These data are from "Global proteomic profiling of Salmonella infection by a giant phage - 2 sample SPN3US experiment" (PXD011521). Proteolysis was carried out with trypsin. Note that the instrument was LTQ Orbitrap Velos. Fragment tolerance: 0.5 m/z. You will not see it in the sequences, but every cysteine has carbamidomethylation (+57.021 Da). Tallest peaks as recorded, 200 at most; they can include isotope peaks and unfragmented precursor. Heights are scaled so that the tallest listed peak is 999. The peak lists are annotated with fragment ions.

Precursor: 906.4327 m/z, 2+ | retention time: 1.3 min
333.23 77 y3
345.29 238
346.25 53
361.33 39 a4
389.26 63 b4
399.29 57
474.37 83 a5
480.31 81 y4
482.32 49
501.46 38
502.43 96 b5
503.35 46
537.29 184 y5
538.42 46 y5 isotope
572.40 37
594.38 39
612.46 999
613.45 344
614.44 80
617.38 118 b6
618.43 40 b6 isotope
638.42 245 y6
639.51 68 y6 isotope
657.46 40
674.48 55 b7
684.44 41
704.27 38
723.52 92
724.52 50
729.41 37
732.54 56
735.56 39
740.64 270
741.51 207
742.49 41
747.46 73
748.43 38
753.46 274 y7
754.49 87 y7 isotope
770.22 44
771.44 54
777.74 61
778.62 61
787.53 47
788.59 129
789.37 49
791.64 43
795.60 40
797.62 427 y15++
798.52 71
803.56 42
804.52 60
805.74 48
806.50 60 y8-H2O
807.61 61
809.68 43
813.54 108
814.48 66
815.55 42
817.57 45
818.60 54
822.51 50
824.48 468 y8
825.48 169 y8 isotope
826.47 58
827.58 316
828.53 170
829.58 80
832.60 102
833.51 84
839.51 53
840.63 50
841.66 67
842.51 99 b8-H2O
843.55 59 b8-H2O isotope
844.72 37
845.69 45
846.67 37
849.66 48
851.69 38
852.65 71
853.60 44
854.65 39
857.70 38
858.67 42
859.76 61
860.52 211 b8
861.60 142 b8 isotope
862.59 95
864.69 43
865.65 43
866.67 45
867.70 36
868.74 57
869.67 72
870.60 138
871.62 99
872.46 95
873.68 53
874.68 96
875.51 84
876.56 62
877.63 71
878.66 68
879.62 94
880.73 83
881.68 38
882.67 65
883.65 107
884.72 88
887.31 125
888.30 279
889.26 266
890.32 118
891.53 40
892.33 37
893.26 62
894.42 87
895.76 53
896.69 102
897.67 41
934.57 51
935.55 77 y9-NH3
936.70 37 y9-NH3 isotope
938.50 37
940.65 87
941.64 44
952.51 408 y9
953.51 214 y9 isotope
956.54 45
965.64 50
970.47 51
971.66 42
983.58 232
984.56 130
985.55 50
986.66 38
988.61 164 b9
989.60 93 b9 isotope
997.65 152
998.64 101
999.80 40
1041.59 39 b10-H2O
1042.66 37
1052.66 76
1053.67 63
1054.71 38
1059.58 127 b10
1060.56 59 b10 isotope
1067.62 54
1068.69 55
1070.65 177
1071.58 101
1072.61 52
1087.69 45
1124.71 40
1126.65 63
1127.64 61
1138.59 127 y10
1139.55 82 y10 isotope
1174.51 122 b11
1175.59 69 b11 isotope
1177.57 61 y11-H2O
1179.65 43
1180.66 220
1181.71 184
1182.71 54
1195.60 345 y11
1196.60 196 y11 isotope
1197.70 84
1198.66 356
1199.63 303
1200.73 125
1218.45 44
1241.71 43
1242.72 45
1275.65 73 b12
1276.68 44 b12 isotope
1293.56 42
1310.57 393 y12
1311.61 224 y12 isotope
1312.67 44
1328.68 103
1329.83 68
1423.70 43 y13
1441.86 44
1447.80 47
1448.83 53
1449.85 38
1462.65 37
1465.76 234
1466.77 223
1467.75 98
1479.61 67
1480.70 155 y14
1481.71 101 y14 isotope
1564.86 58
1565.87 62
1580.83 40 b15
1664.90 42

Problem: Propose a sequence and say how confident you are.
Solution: AFIGIDGWQADTGFTGR
Conf.: 99%

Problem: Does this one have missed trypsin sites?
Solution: No, none.

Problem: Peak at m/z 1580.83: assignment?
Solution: The signal at m/z 1580.83 corresponds to b15, namely the first 15 residues (AFIGIDGWQADTGFT), charge 1+.

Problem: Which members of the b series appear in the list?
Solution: b4, b5, b6, b7, b8, b9, b10, b11, b12 and b15.

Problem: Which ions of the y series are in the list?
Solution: y3, y4, y5, y6, y7, y8, y9, y10, y11, y12, y13, y14 and y15.